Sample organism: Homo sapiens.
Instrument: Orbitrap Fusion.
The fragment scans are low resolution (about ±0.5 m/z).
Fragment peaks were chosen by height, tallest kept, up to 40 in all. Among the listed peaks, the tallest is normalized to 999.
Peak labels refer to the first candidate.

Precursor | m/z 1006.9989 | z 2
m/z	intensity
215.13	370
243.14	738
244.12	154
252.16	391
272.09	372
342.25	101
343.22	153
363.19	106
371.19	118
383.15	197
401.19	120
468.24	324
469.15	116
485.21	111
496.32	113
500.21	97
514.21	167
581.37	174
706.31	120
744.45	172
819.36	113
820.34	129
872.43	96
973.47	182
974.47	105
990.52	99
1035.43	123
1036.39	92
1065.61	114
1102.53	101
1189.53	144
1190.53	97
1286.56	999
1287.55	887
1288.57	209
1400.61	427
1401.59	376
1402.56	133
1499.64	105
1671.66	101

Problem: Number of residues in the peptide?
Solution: 18 residues in total.

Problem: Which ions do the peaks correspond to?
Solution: 252.16 y2, 468.24 y4, 581.37 y5, 744.45 y6, 872.43 y7, 973.47 y8, 1102.53 y9, 1189.53 y10, 1286.56 y11, 1400.61 y12, 1499.64 y13, 1671.66 y15, 243.14 b2, 342.25 b3, 514.21 b5, 363.19 y3-H2O, 496.32 b5-H2O, 215.13 a2, 371.19 a4, 469.15 y4 M+1, 974.47 y8 M+1, 1190.53 y10 M+1, 1287.55 y11 M+1, 1401.59 y12 M+1

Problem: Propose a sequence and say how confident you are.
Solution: {"IEVGDVNPSETQYISEPK[Label:13C(6)15N(2)]": "99%"}

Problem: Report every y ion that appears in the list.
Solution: y2, y4, y5, y6, y7, y8, y9, y10, y11, y12, y13 and y15.

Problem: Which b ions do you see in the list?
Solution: b2, b3 and b5.